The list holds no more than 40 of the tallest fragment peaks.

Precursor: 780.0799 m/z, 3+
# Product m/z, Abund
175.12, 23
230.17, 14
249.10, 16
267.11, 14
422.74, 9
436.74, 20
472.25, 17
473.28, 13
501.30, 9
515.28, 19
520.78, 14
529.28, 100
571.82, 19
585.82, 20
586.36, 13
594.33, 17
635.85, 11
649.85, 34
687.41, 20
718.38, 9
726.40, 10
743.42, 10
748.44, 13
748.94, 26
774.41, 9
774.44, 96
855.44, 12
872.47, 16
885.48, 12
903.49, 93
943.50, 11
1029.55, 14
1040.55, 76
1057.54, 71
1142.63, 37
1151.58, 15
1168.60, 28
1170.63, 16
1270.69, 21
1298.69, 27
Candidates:
- (tmt)-RDLEEANIQHESTLANLR (0.99)
Mods: a TMT 6/10/11-plex tag on the N-terminus; Formula: C95[13C]4H165N30[15N]O34; Calculated mass: 2337.2240 Da; Precursor mass error: -2.6 ppm; Matched intensity: 89%; Bond coverage: 13 of 17; Observed mass: 2337.218 Da; Residues whose order the peaks leave open: R1-D2, L3-E4, A15-L17
Matched peaks:
y1	175.12
whole tag	230.17
internal HE-H2O	249.10
internal HE	267.11
b5^2+	436.74
b6^2+	472.25
y4	473.28
b2	501.30
y9^2+	520.78
b7^2+	529.28
b8^2+	585.82
y5	586.36
b9^2+	649.85
y6	687.41
b10^2+	718.38
b4-NH3	726.40
b4	743.42
precursor-NH3^3+	774.41
y7	774.44
b5-NH3	855.44
b5	872.47
y8-H2O	885.48
y8	903.49
b6	943.50
a7	1029.55
y9	1040.55
b7	1057.54
a8	1142.63
y10-NH3	1151.58
y10	1168.60
b8	1170.63
a9	1270.69
b9	1298.69

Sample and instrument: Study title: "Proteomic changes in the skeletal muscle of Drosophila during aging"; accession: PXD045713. The biological source of the sample is Drosophila melanogaster. Sample conditions: run type: fraction series; strain: w1118; material: thorax (skeletal muscle), male; mixed conditions: age 1 week and 8 weeks; fraction: 3. The digestion used trypsin. Tandem mass spectra were obtained on Orbitrap Fusion by means of HCD fragmentation.